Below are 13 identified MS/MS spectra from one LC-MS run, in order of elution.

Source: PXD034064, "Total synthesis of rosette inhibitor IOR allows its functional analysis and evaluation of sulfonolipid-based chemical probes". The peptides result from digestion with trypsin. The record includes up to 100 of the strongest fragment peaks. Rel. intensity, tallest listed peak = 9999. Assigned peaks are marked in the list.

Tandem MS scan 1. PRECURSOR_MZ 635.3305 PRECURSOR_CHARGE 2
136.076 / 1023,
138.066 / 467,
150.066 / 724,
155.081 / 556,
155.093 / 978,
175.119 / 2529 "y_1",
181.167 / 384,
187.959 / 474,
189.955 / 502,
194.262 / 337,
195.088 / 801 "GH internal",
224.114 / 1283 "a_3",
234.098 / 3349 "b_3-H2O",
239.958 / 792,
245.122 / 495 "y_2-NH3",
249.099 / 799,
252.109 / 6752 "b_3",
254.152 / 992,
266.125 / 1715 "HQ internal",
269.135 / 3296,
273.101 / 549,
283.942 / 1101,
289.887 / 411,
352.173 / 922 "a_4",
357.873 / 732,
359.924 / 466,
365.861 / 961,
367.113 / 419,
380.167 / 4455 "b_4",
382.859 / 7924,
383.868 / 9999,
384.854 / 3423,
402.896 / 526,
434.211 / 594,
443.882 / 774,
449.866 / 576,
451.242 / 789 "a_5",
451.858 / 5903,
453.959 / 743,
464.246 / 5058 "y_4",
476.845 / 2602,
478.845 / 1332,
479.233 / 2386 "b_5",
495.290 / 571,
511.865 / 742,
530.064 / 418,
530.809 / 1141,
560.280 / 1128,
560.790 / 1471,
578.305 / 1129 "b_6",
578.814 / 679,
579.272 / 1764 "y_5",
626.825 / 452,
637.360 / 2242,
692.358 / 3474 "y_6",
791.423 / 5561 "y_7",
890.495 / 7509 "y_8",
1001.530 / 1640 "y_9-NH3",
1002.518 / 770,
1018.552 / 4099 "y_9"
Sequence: GGHQVVIDTTSR, probability 99%

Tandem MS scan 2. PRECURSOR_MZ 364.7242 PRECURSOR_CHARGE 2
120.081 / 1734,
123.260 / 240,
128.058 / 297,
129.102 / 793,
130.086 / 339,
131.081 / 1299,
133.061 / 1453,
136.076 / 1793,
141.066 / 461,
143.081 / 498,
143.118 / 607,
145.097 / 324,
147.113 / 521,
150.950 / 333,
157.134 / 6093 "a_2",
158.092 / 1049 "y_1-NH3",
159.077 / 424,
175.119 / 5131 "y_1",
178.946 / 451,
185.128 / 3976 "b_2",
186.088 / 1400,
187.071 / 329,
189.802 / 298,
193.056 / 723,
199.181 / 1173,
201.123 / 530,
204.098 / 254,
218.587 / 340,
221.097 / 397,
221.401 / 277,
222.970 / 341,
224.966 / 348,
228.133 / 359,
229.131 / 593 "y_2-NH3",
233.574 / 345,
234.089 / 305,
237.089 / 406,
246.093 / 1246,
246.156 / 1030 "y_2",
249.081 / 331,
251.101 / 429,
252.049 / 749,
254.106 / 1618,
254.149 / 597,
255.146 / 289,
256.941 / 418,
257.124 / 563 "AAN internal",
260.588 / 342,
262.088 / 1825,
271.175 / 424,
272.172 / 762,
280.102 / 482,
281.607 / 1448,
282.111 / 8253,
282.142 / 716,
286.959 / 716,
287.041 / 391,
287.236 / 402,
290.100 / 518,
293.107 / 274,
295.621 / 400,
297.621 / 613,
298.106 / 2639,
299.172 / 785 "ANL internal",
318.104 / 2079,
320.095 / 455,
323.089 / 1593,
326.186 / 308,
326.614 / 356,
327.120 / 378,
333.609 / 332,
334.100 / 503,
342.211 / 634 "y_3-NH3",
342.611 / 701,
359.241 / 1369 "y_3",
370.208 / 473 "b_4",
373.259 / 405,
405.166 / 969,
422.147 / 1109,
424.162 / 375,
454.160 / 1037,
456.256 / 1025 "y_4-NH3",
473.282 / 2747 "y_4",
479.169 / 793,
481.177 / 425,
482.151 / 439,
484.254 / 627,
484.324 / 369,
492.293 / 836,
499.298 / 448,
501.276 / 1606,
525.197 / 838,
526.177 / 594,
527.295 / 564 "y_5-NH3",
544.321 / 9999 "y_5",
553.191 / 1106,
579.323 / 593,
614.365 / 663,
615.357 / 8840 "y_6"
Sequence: LAANLAR, probability 99%

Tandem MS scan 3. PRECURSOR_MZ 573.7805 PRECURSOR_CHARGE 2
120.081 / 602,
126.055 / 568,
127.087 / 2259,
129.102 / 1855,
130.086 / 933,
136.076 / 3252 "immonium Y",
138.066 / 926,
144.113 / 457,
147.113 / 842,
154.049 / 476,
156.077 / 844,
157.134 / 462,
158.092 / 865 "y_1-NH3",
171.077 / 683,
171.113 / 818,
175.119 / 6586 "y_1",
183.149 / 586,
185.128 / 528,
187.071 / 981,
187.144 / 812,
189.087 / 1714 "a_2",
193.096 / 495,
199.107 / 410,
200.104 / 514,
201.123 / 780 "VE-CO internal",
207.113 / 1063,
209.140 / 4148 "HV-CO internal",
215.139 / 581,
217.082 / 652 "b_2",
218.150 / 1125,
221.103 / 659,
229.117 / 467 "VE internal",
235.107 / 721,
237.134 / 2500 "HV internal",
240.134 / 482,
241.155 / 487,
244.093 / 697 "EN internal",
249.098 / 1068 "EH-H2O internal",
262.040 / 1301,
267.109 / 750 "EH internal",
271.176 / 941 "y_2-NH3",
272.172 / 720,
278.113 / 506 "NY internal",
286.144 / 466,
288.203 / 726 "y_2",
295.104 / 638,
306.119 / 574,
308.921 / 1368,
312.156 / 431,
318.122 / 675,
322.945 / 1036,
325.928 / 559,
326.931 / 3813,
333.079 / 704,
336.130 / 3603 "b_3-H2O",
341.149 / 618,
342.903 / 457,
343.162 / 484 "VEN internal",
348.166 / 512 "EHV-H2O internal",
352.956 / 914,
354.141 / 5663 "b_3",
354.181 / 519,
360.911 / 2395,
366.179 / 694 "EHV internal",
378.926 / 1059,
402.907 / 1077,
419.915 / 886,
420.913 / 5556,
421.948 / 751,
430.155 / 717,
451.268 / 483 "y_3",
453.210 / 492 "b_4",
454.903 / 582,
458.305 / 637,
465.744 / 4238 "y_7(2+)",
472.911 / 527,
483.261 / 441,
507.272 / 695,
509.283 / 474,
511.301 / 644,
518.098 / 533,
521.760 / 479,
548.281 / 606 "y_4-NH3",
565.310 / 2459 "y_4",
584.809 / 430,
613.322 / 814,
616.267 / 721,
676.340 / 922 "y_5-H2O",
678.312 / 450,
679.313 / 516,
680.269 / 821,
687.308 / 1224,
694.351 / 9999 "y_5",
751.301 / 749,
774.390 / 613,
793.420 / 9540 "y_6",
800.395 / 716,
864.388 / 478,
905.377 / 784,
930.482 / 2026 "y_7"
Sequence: SEHVENYLR, probability 99%

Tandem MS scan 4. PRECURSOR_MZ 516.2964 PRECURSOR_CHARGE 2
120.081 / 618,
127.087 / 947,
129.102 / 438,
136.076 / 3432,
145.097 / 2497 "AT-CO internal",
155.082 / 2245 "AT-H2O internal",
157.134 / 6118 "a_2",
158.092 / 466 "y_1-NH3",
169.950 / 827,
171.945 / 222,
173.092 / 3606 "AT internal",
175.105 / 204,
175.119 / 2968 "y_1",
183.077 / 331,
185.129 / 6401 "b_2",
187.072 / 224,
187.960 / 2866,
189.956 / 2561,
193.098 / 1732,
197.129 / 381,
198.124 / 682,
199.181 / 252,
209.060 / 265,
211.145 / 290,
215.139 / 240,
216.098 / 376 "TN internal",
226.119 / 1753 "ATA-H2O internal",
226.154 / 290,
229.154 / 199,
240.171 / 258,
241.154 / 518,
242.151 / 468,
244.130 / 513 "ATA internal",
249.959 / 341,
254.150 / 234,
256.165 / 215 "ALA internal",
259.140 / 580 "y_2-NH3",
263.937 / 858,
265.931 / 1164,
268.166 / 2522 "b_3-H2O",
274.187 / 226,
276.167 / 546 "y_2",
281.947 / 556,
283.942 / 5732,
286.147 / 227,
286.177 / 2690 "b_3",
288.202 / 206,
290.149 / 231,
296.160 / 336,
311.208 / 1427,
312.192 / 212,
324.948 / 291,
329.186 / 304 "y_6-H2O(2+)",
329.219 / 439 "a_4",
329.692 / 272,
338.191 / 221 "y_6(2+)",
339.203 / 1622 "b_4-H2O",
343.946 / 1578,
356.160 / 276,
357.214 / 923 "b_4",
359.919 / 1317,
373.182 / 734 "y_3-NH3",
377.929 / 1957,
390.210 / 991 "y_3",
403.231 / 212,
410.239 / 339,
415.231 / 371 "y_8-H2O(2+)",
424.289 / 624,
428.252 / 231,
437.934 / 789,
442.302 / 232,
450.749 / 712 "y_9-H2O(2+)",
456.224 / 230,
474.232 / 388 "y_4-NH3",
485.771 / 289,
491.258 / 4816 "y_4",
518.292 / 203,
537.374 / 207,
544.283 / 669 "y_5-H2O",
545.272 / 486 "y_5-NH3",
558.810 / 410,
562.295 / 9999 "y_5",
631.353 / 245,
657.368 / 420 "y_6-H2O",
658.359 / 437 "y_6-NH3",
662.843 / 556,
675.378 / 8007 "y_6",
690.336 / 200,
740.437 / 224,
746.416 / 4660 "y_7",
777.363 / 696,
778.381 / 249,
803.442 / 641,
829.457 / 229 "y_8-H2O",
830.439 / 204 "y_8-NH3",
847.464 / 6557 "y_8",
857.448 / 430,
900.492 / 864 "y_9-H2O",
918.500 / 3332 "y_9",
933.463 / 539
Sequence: IATALATNTR, probability 99%

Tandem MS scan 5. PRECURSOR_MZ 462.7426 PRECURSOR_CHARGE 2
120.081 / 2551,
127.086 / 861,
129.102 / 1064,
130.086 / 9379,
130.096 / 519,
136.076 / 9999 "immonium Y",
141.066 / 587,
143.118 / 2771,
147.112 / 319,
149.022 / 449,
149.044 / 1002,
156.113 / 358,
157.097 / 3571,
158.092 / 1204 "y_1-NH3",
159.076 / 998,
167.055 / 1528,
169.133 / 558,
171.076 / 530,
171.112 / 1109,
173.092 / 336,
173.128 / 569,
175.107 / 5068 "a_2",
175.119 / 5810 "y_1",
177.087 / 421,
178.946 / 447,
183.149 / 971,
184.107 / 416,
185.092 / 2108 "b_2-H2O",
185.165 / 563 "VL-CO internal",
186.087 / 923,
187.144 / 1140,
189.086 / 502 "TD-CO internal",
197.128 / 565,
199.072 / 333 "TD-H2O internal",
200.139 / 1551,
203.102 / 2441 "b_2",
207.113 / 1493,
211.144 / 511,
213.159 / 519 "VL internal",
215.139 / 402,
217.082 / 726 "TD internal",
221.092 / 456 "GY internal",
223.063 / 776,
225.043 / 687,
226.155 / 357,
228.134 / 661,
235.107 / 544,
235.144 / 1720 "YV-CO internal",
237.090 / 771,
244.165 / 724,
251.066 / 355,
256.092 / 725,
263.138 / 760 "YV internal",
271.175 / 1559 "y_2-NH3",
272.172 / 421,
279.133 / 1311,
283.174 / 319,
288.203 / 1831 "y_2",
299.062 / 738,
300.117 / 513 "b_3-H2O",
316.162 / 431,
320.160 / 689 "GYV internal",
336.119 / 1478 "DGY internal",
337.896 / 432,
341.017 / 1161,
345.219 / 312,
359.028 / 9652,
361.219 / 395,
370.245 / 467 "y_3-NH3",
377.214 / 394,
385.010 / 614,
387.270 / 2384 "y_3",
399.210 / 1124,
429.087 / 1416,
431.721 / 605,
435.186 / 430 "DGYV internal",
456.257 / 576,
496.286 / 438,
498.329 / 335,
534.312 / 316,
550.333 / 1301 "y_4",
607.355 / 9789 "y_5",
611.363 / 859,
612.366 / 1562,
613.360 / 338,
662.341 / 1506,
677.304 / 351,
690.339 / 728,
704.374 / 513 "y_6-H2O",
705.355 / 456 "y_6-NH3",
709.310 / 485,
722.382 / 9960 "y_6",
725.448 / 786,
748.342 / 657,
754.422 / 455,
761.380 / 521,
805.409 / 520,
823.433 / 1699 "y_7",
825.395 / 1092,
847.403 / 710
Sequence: TTDGYVLR, probability 99%

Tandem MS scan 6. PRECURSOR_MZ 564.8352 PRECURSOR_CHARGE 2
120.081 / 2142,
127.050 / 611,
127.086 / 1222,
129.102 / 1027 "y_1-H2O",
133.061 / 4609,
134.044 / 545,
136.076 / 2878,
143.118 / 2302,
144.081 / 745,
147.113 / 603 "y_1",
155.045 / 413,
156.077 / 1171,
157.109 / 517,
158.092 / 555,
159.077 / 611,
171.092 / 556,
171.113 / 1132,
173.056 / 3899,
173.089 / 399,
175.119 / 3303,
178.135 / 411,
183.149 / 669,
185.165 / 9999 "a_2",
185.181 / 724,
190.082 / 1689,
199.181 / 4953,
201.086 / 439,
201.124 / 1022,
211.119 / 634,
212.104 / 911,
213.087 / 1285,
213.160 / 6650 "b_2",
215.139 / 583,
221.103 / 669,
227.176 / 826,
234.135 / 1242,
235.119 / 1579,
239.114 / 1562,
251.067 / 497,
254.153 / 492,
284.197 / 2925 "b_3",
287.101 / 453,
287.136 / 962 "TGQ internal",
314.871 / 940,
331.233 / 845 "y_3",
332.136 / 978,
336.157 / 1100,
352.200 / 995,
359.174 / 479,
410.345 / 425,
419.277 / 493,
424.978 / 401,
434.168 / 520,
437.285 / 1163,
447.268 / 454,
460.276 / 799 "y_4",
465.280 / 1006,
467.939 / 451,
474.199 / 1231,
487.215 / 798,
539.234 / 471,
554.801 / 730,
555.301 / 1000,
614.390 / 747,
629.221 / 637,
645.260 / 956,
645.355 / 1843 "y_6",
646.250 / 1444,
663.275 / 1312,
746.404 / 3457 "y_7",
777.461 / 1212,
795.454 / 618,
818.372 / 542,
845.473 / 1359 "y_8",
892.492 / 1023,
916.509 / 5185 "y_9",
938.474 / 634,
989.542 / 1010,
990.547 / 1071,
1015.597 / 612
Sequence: IVAVTGQEALK, probability 99%

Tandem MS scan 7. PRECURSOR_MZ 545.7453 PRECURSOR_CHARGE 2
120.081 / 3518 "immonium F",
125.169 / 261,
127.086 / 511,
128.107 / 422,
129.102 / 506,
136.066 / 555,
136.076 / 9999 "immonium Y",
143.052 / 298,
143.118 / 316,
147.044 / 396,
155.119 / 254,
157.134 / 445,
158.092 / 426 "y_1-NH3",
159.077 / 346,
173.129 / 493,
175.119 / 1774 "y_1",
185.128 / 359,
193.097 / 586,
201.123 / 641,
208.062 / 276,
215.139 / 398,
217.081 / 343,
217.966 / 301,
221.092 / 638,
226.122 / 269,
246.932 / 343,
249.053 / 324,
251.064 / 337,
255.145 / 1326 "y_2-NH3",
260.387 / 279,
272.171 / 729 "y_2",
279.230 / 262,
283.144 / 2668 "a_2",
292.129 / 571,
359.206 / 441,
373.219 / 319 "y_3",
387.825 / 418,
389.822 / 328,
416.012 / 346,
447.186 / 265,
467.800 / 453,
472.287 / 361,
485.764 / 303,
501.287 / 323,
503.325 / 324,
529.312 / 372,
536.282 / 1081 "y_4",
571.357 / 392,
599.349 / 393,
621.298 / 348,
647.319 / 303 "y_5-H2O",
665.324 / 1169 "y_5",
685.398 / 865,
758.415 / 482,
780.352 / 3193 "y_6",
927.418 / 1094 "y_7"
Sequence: YFDEYTPR, probability 99%

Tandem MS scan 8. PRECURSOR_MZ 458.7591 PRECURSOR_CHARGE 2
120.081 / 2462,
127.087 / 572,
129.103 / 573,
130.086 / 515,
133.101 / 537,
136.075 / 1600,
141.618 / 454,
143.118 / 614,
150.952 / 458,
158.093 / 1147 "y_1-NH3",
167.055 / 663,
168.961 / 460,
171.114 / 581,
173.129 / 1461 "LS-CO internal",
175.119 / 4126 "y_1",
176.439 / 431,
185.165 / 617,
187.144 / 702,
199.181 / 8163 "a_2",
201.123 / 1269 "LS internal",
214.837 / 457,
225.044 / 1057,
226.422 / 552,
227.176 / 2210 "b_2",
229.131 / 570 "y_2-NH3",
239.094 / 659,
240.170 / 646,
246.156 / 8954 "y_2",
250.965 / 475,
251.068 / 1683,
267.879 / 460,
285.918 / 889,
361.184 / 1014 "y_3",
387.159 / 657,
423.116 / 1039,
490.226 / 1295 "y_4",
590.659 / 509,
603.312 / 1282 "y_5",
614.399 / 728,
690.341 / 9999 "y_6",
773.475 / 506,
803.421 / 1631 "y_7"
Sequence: LLSLEDAR, probability 99%

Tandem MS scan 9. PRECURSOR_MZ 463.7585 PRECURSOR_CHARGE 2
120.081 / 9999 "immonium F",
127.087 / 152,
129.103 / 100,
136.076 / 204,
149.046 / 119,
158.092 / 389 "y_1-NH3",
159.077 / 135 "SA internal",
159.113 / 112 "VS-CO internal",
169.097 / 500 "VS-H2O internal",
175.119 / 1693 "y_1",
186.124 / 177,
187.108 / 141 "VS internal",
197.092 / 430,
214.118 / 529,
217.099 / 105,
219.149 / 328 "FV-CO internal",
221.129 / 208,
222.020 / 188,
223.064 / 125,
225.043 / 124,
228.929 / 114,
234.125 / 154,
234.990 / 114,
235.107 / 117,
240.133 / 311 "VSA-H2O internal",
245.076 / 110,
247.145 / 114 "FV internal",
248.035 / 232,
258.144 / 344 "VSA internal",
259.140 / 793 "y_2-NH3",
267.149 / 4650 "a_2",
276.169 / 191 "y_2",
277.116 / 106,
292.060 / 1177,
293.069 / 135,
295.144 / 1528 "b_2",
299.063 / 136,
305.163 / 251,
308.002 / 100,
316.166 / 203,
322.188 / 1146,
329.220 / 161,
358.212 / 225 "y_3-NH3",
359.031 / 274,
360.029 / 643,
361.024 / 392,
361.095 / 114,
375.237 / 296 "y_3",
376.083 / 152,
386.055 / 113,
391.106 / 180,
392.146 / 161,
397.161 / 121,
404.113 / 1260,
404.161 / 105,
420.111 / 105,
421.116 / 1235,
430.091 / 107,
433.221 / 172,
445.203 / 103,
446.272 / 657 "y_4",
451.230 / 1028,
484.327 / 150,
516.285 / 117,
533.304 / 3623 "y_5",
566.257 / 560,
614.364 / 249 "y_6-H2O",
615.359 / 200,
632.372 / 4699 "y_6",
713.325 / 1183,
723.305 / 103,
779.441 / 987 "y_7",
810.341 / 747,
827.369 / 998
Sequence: FFVSAVTR, probability 99%

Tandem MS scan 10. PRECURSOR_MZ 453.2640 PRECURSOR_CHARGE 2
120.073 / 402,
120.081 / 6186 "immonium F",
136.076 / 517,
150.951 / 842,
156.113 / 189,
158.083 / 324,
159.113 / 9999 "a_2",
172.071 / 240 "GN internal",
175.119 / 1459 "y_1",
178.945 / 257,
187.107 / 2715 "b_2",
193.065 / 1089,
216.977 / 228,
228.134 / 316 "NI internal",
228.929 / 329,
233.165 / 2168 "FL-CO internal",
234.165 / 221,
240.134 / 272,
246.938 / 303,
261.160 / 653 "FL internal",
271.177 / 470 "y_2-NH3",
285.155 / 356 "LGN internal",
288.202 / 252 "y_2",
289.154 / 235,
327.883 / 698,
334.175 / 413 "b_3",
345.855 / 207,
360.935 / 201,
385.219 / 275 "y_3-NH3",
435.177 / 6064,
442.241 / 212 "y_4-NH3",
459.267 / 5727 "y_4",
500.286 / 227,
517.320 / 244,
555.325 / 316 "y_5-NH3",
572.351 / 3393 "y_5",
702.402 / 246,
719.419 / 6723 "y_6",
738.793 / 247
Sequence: SVFLGNIR, probability 95%

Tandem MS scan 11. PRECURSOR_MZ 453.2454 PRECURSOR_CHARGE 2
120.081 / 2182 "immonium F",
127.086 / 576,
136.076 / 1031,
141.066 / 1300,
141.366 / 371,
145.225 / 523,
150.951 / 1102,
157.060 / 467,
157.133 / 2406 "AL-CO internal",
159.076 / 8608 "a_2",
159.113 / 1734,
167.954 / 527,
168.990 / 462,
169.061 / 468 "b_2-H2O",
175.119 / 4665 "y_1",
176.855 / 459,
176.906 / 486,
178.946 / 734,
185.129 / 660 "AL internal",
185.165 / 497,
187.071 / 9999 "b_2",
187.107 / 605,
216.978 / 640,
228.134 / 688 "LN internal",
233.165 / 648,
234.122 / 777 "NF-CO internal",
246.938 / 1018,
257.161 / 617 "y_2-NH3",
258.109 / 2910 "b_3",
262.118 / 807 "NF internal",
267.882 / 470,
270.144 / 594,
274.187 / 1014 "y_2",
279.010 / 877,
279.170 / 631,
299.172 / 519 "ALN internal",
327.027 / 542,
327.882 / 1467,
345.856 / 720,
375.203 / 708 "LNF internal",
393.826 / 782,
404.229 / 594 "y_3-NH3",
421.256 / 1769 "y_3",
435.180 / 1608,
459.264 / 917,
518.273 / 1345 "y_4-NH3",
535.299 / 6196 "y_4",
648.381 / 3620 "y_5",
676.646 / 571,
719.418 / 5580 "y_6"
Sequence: DAALNFVR, probability 99%

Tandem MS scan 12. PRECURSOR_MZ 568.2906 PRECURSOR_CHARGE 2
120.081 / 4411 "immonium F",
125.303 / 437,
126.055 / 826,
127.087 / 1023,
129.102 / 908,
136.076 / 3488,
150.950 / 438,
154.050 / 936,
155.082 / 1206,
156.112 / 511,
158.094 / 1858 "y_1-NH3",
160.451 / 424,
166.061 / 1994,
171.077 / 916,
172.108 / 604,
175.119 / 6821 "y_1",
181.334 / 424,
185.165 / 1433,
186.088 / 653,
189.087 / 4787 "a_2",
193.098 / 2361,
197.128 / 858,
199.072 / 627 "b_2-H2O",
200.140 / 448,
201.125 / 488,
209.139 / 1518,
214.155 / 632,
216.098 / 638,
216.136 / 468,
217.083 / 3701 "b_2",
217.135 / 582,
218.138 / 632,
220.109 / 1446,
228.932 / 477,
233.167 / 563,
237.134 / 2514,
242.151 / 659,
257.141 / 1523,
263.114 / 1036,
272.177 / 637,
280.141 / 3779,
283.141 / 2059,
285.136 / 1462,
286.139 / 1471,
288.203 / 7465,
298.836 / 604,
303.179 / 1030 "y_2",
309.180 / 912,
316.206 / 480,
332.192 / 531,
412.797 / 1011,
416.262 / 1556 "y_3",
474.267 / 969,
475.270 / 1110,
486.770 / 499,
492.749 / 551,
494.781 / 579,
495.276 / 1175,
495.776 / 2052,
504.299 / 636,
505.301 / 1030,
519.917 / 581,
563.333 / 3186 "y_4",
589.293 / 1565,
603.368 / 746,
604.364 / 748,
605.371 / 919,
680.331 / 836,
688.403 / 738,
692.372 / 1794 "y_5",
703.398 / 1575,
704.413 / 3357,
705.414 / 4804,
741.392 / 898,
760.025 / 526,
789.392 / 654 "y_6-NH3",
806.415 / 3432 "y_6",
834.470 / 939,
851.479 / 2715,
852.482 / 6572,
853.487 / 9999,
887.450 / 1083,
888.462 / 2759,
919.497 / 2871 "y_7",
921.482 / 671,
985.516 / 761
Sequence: SELNEFLQR, probability 99%

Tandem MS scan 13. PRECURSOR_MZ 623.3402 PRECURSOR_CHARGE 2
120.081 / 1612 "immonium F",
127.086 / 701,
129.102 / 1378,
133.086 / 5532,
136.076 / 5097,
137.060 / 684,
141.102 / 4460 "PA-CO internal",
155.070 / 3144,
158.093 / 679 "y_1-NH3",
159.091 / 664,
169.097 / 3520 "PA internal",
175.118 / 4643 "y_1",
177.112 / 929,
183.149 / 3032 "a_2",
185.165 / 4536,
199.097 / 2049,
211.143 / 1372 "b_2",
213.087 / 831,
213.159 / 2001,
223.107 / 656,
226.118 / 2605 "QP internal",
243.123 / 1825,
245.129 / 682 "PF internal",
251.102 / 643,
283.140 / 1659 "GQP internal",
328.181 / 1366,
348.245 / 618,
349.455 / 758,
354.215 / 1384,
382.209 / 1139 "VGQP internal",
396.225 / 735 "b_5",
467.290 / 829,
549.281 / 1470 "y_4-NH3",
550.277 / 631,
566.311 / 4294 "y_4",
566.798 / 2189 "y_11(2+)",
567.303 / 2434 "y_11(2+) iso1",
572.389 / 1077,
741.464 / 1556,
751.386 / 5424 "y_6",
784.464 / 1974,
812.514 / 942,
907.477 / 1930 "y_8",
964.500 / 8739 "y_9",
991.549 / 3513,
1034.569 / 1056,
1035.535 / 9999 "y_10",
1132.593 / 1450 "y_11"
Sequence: LPAGGVGQPFFR, probability 99%